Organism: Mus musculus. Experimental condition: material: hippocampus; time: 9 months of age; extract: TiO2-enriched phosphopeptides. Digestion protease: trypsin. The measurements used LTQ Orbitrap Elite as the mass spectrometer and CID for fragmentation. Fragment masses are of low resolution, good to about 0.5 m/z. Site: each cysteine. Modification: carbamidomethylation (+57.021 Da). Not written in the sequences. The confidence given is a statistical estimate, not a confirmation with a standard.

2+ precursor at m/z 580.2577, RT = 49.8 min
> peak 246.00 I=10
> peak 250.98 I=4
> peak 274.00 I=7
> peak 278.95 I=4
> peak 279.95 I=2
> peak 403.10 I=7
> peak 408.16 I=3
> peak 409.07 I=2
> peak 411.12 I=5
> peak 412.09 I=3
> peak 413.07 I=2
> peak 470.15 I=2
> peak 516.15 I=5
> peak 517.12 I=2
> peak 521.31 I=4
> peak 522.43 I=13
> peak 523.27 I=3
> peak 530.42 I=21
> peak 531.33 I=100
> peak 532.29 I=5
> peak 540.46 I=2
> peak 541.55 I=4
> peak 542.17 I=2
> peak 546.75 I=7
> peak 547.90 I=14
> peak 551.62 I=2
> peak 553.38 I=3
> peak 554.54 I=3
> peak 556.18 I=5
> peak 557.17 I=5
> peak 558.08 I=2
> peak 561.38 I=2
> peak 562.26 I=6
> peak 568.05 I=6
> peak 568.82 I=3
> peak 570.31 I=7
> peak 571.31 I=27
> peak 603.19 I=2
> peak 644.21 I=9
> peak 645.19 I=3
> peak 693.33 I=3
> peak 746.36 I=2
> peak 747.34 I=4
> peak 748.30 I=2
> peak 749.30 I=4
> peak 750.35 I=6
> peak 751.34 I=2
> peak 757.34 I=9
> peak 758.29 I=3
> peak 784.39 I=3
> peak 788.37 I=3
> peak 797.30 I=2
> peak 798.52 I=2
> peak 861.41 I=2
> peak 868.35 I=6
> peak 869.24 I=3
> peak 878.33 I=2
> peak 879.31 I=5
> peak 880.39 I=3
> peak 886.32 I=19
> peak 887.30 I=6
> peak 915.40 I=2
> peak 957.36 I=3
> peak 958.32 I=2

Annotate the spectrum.
  413.07 y3 +S(ph)VK
  470.15 y4 +G
  557.17 y5 +S
  644.21 y6 +S
  757.34 y7 +L
  886.32 y8 +E
  274.00 b2 +CI
  403.10 b3 +E
  516.15 b4 +L
  603.19 b5 +S
  747.34 b7 +SG
  788.37 y8-H3PO4
  868.35 y8-H2O
  915.40 b9-H3PO4
  246.00 a2 or y2
  531.33 p-H3PO4^2
  571.31 p-H2O^2
  517.12 b4+i
  558.08 y5+i
  645.19 y6+i
  748.30 b7+i
  758.29 y7+i
  887.30 y8+i

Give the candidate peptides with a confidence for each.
{"CIELSSGS(ph)VK": "95%"}

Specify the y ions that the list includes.
y3, y4, y5, y6, y7 and y8.